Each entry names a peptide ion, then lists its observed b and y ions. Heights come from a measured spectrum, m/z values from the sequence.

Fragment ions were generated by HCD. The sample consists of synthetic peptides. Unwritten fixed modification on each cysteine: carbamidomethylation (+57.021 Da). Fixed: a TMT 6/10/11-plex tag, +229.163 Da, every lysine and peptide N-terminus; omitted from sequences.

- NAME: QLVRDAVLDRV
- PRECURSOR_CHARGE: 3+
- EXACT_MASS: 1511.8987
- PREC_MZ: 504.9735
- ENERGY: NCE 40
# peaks
[274.19:64] y2
[358.23:67] b1
[363.74:23] b4(2+)
[389.21:10] y3
[421.26:48] b5(2+)
[456.78:25] b6(2+)
[471.31:84] b2
[502.30:47] y4
[506.31:37] b7(2+)
[521.80:10] y9(2+)
[562.85:26] b8(2+)
[570.38:29] b3
[578.35:5] y10(2+)
[601.37:18] y5
[620.37:100] b9(2+)
[672.40:28] y6
[787.43:17] y7
[1011.61:7] b7

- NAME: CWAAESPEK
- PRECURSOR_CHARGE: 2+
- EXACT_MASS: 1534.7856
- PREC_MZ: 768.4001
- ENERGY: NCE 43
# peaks
[376.28:57] y1
[390.20:100] b1
[445.25:8] y6(2+)
[505.32:6] y2
[576.28:43] b2
[602.37:58] y3
[647.32:48] b3
[689.40:26] y4
[718.35:31] b4
[818.45:7] y5
[847.40:26] b5
[889.48:8] y6
[934.43:7] b6
[960.52:7] y7

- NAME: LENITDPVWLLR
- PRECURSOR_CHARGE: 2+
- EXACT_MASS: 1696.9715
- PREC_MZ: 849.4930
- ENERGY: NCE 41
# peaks
[175.12:24] y1
[288.20:4] y2
[343.25:15] b1
[401.29:3] y3
[472.30:16] b2
[586.34:23] b3
[699.42:9] b4
[783.49:100] y6
[800.47:5] b5
[915.50:37] b6
[999.56:2] y8
[1012.55:3] b7
[1111.62:8] b8
[1112.65:4] y9
[1226.69:3] y10
[1355.73:2] y11

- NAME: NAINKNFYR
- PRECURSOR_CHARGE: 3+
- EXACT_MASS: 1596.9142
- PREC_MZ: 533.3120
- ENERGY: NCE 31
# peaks
[175.12:92] y1
[338.18:4] y2
[344.21:16] b1
[415.25:31] b2
[478.78:5] y5(2+)
[485.25:4] y3
[500.32:37] b5(2+)
[535.80:8] y6(2+)
[557.34:84] b6(2+)
[592.34:14] y7(2+)
[599.29:5] y4
[627.86:29] y8(2+)
[630.88:100] b7(2+)
[642.38:7] b4
[712.41:98] b8(2+)

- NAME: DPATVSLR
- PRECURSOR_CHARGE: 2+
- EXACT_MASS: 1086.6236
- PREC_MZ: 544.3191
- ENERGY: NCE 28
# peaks
[175.12:36] y1
[288.20:2] y2
[345.20:100] b1
[372.22:2] y7(2+)
[375.24:3] y3
[474.30:2] y4
[575.35:2] y5
[614.33:11] b4
[713.40:13] b5
[743.44:87] y7
[800.44:14] b6
[913.52:8] b7

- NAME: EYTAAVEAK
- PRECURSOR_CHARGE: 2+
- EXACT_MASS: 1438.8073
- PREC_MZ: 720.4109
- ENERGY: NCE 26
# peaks
[359.21:78] b1
[376.28:38] y1
[447.31:100] y2
[522.28:79] b2
[576.36:70] y3
[623.32:40] b3
[675.42:60] y4
[694.36:56] b4
[746.46:62] y5
[765.40:67] b5
[817.50:46] y6
[864.47:83] b6
[918.55:51] y7
[993.51:93] b7
[1064.55:19] b8
[1081.61:85] y8

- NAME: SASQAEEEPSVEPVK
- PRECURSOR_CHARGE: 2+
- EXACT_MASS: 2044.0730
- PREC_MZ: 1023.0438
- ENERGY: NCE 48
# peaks
[317.20:90] b1
[376.28:100] y1
[388.24:72] b2
[475.27:63] b3
[475.34:16] y2
[557.32:7] y8(2+)
[572.40:66] y3
[603.33:79] b4
[674.37:47] b5
[701.44:7] y4
[800.51:1] y5
[803.41:39] b6
[932.45:21] b7
[984.59:3] y7
[1061.49:12] b8
[1158.55:2] b9

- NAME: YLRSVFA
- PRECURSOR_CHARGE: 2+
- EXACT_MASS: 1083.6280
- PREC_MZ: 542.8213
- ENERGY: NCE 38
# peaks
[237.12:100] y2
[375.23:61] b4(2+)
[393.23:30] b1
[424.76:33] b5(2+)
[498.30:38] b6(2+)
[506.32:33] b2
[692.41:35] y6

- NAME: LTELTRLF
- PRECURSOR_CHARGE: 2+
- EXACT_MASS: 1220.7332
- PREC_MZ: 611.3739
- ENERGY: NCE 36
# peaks
[166.09:16] y1
[279.17:14] y2
[343.25:32] b1
[435.27:6] y3
[444.30:17] b2
[472.29:100] b6(2+)
[528.83:11] b7(2+)
[536.32:8] y4
[573.34:79] b3
[649.40:40] y5
[686.43:80] b4
[778.45:15] y6
[787.48:34] b5
[879.49:73] y7

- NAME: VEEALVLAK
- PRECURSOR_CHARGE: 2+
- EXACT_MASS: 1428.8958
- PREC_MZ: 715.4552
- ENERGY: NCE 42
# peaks
[329.24:43] b1
[330.24:2] y4(2+)
[376.28:47] y1
[447.31:43] y2
[458.28:43] b2
[560.40:44] y3
[587.32:76] b3
[658.36:100] b4
[659.47:22] y4
[771.45:98] b5
[843.59:9] y6
[870.51:51] b6
[972.63:7] y7
[983.60:15] b7
[1054.63:4] b8
[1101.67:7] y8

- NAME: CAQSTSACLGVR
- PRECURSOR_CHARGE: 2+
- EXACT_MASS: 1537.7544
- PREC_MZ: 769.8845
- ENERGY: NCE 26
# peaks
[175.12:68] y1
[274.19:5] y2
[331.21:17] y3
[390.20:100] b1
[444.29:14] y4
[461.24:51] b2
[589.30:71] b3
[604.32:9] y5
[675.36:15] y6
[676.33:30] b4
[762.39:59] y7
[777.38:30] b5
[863.44:25] y8
[864.41:24] b6
[935.45:34] b7
[950.47:49] y9
[1078.53:42] y10
[1095.48:29] b8
[1149.57:71] y11
[1208.56:30] b9
[1265.58:21] b10
[1364.65:36] b11

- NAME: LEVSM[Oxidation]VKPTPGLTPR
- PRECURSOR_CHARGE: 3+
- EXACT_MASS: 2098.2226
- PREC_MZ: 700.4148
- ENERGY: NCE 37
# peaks
[175.12:22] y1
[272.17:27] y2
[320.69:3] y6(2+)
[343.25:39] b1
[373.22:5] y3
[472.30:54] b2
[486.30:3] y4
[571.37:29] b3
[598.37:21] y9(2+)
[631.38:31] b7(2+)
[640.38:54] y6
[647.91:13] y10(2+)
[658.40:26] b4
[721.42:4] y11(2+)
[730.43:10] b9(2+)
[741.43:23] y7
[764.94:3] y12(2+)
[805.43:7] b5
[807.47:9] b11(2+)
[814.47:5] y13(2+)
[838.48:100] y8
[864.01:4] b12(2+)
[879.00:4] y14(2+)
[914.54:3] b13(2+)
[1195.74:7] y9
[1294.80:4] y10

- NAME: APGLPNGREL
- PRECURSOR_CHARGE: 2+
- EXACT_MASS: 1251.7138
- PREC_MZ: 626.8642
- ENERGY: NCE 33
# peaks
[261.14:2] y2
[301.21:100] b1
[398.26:2] b2
[455.28:4] b3
[474.27:2] y4
[476.76:9] y9(2+)
[496.80:23] b8(2+)
[561.32:14] b9(2+)
[568.37:41] b4
[685.36:18] y6
[779.46:3] b6
[798.45:1] y7
[836.48:2] b7
[855.47:3] y8
[952.52:62] y9